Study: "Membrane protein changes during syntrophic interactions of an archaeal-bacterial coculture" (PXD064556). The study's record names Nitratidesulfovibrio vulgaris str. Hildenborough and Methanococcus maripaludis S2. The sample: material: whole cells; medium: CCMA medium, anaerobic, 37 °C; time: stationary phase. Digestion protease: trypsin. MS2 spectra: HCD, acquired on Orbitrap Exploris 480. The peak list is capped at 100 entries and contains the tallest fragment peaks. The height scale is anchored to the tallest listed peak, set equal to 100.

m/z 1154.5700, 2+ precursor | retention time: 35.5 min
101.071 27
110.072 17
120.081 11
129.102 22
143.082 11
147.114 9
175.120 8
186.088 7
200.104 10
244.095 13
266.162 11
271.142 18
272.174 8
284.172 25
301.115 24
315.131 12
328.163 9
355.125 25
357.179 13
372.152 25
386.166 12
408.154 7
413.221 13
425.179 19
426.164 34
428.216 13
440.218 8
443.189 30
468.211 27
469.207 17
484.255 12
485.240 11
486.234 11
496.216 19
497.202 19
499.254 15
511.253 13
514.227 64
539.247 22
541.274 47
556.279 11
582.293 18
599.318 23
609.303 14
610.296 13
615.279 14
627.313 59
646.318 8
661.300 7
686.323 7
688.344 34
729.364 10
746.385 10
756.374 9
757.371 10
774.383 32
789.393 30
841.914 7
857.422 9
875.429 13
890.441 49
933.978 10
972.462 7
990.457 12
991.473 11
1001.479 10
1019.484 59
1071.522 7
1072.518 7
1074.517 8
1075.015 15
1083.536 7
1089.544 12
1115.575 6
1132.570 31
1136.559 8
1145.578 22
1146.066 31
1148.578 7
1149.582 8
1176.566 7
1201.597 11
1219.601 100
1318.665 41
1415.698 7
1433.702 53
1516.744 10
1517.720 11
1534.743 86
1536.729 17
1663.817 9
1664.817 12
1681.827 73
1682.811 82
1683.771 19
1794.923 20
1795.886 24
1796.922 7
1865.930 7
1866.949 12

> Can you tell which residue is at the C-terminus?
Lysine (K)

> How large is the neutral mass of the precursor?
Neutral mass: 2307.125 Da; formula: (m/z − 1.00728) × 2.

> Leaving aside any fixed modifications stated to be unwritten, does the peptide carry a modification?
No modification to report.

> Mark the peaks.
147.11 is y1+; 284.17 is y2+; 413.22 is y3+; 484.26 is y4+; 541.27 is y5+; 688.34 is y6+; 789.39 is y7+; 890.44 is y8+; 1019.48 is y9+; 1132.57 is y10+; 1219.60 is y11+; 1318.67 is y12+; 1433.70 is y13+; 1534.74 is y14+; 1681.83 is y15+; 1865.93 is y17+; 1083.54 is y20++; 143.08 is b2+; 271.14 is b3+; 328.16 is b4+; 443.19 is b5+; 514.23 is b6+; 627.31 is b7+; 774.38 is b8+; 875.43 is b9+; 990.46 is b10+; 1176.57 is b12+; 129.10 is y1-H2O+; 266.16 is y2-H2O+; 1001.48 is y9-H2O+; 1201.60 is y11-H2O+; 1415.70 is y13-H2O+; 1516.74 is y14-H2O+; 1517.72 is y14-NH3+; 1663.82 is y15-H2O+; 1074.52 is y20-H2O++; 1075.02 is y20-NH3++; 425.18 is b5-H2O+; 426.16 is b5-NH3+; 496.22 is b6-H2O+; 497.20 is b6-NH3+; 609.30 is b7-H2O+; 756.37 is b8-H2O+; 857.42 is b9-H2O+; 1071.52 is b11-H2O+; 1072.52 is b21-H2O++; 486.23 is a6+; 599.32 is a7+; 746.39 is a8+; 186.09 is internal QG; 200.10 is internal AQ; 244.10 is internal GDA; 301.12 is internal QGD; 357.18 is internal GDAL; 372.15 is internal AQGD; 101.07 is imm. Q; 110.07 is imm. H; 120.08 is imm. F; 1664.82 is y15-H2O+ isotope

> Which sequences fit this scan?
AAQGDALFTDVSLETTFGAEHK (0.99)

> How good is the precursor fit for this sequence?
The theoretical value, m/z 1154.5582, yields a relative error of +10.2 ppm.

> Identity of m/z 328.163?
At m/z 328.163: b4+, corresponding to the first 4 residues (AAQG), charge 1+.

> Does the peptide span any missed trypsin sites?
Count: 0.